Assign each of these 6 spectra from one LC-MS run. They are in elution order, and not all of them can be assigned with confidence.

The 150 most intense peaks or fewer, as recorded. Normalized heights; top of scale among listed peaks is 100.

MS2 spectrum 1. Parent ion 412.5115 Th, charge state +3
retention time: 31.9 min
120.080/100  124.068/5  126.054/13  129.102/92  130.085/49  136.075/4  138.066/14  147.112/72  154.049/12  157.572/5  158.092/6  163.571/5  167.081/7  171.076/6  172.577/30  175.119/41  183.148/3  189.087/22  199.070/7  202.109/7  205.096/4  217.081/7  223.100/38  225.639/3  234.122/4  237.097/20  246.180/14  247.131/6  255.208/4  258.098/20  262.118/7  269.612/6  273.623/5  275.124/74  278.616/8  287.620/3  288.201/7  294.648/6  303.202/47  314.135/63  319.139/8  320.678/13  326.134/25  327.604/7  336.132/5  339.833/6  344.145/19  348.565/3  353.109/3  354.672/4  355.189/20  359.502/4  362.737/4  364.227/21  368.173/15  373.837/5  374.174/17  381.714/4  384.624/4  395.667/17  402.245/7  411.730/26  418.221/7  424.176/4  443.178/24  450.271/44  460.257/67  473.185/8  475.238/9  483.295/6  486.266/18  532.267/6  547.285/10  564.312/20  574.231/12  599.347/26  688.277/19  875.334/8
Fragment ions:
Imm-F: 120.080
y1-H2O: 129.102
y1-NH3: 130.085
b2++: 138.066
y1: 147.112
b3-H3PO4++: 172.577
internal FG: 205.096
y4++: 225.639
internal NF-CO: 234.122
b4-H3PO4++: 237.097
y2: 246.180
a2: 247.131
internal NF: 262.118
b2: 275.124
b5-H3PO4++: 287.620
y3: 303.202
internal NFG: 319.139
b5-H2O++: 327.604
b3-H3PO4: 344.145
b6-H2O++: 384.624
y4: 450.271
b4-H3PO4: 473.185
y5-NH3: 547.285
y5: 564.312
b5-H3PO4: 574.231
b6-H3PO4: 688.277
Assignment: HHS[Phospho]ETNFGVK, probability 99%
Formula: C50H75N16O19P
Bond coverage: 6 of 9
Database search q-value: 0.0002
Taxon: Homo sapiens
Observed mass: 1234.513 Da

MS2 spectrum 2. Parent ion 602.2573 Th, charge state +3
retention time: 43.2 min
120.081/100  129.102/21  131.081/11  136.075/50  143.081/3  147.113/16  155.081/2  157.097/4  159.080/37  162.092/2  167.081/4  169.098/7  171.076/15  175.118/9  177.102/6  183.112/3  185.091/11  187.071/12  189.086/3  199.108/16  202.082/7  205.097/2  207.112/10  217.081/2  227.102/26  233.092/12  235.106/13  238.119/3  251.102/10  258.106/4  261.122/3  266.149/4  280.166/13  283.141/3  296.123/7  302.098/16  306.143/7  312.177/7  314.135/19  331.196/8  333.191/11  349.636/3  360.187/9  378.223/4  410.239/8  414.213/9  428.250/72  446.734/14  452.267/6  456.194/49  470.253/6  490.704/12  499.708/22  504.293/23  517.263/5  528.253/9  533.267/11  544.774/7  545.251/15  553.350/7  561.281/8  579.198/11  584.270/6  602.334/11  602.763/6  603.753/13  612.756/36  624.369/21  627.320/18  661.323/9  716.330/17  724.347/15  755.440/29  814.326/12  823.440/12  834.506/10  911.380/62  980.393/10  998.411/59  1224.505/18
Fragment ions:
Imm-F: 120.081
y1-H2O: 129.102
a2: 131.081
Imm-Y: 136.075
y1: 147.113
internal SP-CO: 157.097
internal SP-H2O: 167.081
internal ST-H2O: 171.076
internal GF-CO: 177.102
internal SP: 185.091
internal ST: 189.086
internal PE-CO: 199.108
internal GF: 205.097
internal FS-CO: 207.112
internal ES: 217.081
internal PE: 227.102
internal FS: 235.106
internal SPE-H2O: 296.123
b3: 306.143
internal SPE: 314.135
y2: 333.191
y6++: 456.194
y3: 470.253
y7-H2O++: 490.704
y7++: 499.708
internal PY[Phospho]TH: 579.198
y9++: 612.756
y5: 814.326
y6: 911.380
y7-H2O: 980.393
y7: 998.411
y9: 1224.505
Assignment: TGFSTSPESPY[Phospho]THWK, probability 99%
Formula: C79H110N19O28P
Bond coverage: 8 of 14
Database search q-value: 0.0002
Taxon: Homo sapiens
Observed mass: 1803.750 Da

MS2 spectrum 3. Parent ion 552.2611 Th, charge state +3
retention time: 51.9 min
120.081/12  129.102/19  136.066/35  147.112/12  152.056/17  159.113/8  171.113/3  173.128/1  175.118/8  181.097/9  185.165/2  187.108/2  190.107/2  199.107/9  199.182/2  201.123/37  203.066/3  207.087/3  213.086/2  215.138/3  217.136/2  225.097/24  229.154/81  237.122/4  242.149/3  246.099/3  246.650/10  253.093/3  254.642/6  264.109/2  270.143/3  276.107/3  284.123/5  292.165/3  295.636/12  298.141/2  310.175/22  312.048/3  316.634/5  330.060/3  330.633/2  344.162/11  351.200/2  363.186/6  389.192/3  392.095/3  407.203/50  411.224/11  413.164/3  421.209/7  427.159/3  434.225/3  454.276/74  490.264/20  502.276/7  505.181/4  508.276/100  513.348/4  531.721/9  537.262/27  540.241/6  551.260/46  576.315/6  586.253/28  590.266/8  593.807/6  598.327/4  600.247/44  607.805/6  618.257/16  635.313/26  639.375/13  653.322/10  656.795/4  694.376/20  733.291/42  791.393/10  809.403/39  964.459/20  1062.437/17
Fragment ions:
y1-H2O: 129.102
y1: 147.112
internal SV-CO: 159.113
internal PT-CO: 171.113
internal PT-H2O: 181.097
internal SV: 187.108
internal PT: 199.107
internal DS: 203.066
b2-H2O: 207.087
b2: 225.097
b4++: 253.093
y4++: 254.642
y2-H2O: 292.165
y2: 310.175
b3: 392.095
b4-H3PO4: 407.203
y3: 411.224
y4-H2O: 490.264
b4: 505.181
y4: 508.276
b5-H2O: 600.247
b6-H3PO4: 635.313
y6: 694.376
b6: 733.291
y7-H2O: 791.393
y7: 809.403
Assignment: HSS[Phospho]LIDIDSVPTYK, probability 95%; or HS[Phospho]SLIDIDSVPTYK, probability 5%
The site of the modification is ambiguous.
Formula: C70H112N17O27P
Bond coverage: 10 of 13
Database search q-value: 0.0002
Taxon: Homo sapiens
Observed mass: 1653.761 Da

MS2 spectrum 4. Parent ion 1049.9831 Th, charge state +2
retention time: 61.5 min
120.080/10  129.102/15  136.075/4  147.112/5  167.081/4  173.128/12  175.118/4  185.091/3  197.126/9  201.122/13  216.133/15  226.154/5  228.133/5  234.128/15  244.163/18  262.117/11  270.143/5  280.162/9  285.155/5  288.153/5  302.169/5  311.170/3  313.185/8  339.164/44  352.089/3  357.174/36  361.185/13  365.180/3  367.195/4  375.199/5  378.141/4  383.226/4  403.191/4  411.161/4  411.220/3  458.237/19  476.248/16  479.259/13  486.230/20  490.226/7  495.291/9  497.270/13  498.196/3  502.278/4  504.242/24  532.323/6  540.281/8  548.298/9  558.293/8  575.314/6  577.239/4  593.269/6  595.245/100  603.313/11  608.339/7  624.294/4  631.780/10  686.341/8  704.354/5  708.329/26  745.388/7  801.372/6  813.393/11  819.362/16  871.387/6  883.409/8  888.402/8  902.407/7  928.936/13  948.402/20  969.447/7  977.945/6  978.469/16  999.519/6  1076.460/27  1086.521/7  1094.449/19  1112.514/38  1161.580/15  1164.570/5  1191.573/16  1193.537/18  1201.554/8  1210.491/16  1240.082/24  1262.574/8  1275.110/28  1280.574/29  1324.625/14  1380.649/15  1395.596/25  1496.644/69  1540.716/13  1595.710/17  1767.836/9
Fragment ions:
Imm-F: 120.080
y1-H2O: 129.102
y1: 147.112
internal PS-H2O: 167.081
internal VT-CO: 173.128
internal PS: 185.091
internal VT: 201.122
y2-H2O: 226.154
internal LN: 228.133
y2: 244.163
internal NF: 262.117
y3-H3PO4: 313.185
b3-H2O: 339.164
internal PSS[Phospho]: 352.089
b3: 357.174
internal NFV: 361.185
internal LNF: 375.199
y3: 411.161
a4: 476.248
b4-H2O: 486.230
y5-H3PO4: 497.270
y4: 498.196
b4: 504.242
a5: 575.314
y5-H2O: 577.239
y5: 595.245
b5: 603.313
y11-H2O++: 631.780
b6-H2O: 686.341
b6: 704.354
y6: 708.329
b7-H2O: 801.372
y7-H2O: 819.362
b8-H2O: 888.402
y8-NH3: 948.402
y9-H2O: 1076.460
y10: 1193.537
b11: 1262.574
y11: 1280.574
y12: 1395.596
y13: 1496.644
y14: 1595.710
Assignment: ELNFVTDSVEQELPSS[Phospho]PK, probability 99%
Formula: C88H140N21O36P
Bond coverage: 13 of 17
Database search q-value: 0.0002
Taxon: Homo sapiens
Observed mass: 2097.952 Da

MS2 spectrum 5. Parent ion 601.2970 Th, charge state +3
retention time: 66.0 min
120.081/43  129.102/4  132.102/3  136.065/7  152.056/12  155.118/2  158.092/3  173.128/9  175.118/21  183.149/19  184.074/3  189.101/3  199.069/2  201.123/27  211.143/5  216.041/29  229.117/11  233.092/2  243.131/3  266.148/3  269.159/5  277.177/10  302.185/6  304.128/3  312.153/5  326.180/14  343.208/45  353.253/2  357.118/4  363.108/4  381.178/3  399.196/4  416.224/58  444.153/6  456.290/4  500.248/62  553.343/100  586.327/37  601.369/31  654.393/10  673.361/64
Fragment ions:
Imm-F: 120.081
y1-NH3: 158.092
y1: 175.118
internal PI-CO: 183.149
a2: 201.123
internal PI: 211.143
Imm-Y(ph): 216.041
b2: 229.117
internal LE: 243.131
y5++: 277.177
y3-NH3: 326.180
y3: 343.208
internal LY[Phospho]: 357.118
internal SLY[Phospho]: 444.153
y4: 456.290
y5: 553.343
y6: 654.393
Assignment: VESLESLY[Phospho]FTPIPAR, probability 45%; or VESLES[Phospho]LYFTPIPAR, probability 40%; or VES[Phospho]LESLYFTPIPAR, probability 10%
The site of the modification is ambiguous.
Taxon: Homo sapiens
Observed mass: 1800.869 Da

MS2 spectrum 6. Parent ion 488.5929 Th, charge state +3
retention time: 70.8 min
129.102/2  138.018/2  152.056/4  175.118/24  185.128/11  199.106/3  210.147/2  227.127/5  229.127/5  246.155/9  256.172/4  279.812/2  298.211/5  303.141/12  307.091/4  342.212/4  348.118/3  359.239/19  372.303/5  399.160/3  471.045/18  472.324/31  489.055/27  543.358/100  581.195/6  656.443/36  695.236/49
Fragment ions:
y1: 175.118
internal LA: 185.128
b2: 199.106
y2-NH3: 229.127
y2: 246.155
internal LLA: 298.211
y3-NH3: 342.212
y3: 359.239
y4: 472.324
y5: 543.358
b5: 581.195
y6: 656.443
b6: 695.236
Assignment: TPS[Phospho]SQNLLALLAR, probability 55%; or TPSS[Phospho]QNLLALLAR, probability 25%; or T[Phospho]PSSQNLLALLAR, probability 20%
The site of the modification is ambiguous.
Taxon: Homo sapiens
Observed mass: 1462.757 Da

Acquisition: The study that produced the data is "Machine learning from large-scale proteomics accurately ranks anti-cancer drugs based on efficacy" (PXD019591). Sample from Homo sapiens. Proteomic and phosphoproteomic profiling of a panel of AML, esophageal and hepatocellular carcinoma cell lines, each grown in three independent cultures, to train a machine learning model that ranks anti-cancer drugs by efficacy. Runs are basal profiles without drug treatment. Sample conditions: material: cancer cell line. Cleaved with trypsin. Spectra from Q Exactive Plus.